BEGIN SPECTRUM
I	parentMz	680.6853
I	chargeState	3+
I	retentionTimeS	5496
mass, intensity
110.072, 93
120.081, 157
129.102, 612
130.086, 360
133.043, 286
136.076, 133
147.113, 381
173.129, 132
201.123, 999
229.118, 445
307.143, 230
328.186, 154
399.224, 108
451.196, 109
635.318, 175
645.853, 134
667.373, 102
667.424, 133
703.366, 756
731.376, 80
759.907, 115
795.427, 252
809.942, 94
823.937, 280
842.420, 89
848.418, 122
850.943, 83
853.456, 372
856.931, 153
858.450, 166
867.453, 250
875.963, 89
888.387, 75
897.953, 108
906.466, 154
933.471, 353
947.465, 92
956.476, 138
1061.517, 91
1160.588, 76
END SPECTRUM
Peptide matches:
1. DIVALMTRRAYDLAGSC[Carbamidomethyl]K	firm, 99%
Theoretical neutral mass: 2039.0292 Da | Error: +2.4 ppm | Bonds covered: 10 of 17 | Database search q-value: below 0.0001 | From protein: DNA topoisomerase 2-beta (Top2b, Q64511) | Order not fixed by the main ion series: D1-I2, L5-Y11
Marked peaks: [(129.102, "y1-H2O"), (130.086, "y1-NH3"), (133.043, "C(cam) immonium"), (136.076, "Y immonium"), (147.113, "y1"), (201.123, "a2"), (229.118, "b2"), (307.143, "y2"), (328.186, "b3"), (399.224, "b4"), (451.196, "y4"), (635.318, "y6"), (645.853, "b11^2"), (703.366, "b12^2"), (759.907, "b13^2"), (795.427, "b14^2"), (823.937, "b15^2"), (848.418, "y15-NH3^2"), (856.931, "y15^2"), (858.450, "b16-H2O^2"), (867.453, "b16^2"), (897.953, "y16-NH3^2"), (906.466, "y16^2"), (947.465, "b17^2")]

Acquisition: The sample was sourced from Mus musculus. The study measures protein turnover and expression of intestinal epithelial cell proteins in mice by in vivo stable isotope labelling over time. Five intestinal segments are compared, and germ-free mice are compared with conventionally raised mice. The sample: fraction: SAX fraction pH 3. Digestion of the proteins employed trypsin. For these spectra the fragmentation method was HCD.